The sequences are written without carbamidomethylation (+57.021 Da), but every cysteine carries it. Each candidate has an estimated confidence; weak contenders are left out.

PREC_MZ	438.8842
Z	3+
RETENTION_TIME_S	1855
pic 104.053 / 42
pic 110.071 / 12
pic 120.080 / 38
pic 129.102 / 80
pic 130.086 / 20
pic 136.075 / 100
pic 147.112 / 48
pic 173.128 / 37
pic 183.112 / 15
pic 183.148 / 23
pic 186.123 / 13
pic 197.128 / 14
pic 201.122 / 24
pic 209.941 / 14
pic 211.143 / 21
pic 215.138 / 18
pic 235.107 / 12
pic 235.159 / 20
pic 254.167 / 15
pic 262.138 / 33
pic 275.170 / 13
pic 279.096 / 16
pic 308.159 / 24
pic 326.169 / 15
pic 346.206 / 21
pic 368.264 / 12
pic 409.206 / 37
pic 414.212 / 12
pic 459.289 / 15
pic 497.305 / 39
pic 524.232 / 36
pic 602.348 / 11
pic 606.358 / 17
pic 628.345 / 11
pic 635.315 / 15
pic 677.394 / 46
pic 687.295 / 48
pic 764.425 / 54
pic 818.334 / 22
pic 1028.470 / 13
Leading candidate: TGKPIMYDFDK - confident, 99%
Elemental formula: C60H91N13O18S | Calculated monoisotopic mass: 1313.6326 Da | Error: -1.4 ppm | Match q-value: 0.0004 | Neutral mass: 1313.631 Da
Interpreted peaks: imm. M (104.05), imm. F (120.08), y1-H2O (129.10), y1-NH3 (130.09), imm. Y (136.08), y1 (147.11), internal PI-CO (183.15), internal GK (186.12), internal PI (211.14), y2 (262.14), internal YD (279.10), y3 (409.21), b5 (497.31), y4 (524.23), b6 (628.35), y5 (687.30), y6 (818.33), y8 (1028.47)

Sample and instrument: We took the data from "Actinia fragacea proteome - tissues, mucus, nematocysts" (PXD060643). The sample comes from Actinia fragacea. Sample details: extract: SDT buffer protein extract, trypsin digest. Proteins were digested with trypsin. These are HCD spectra acquired on Q Exactive HF.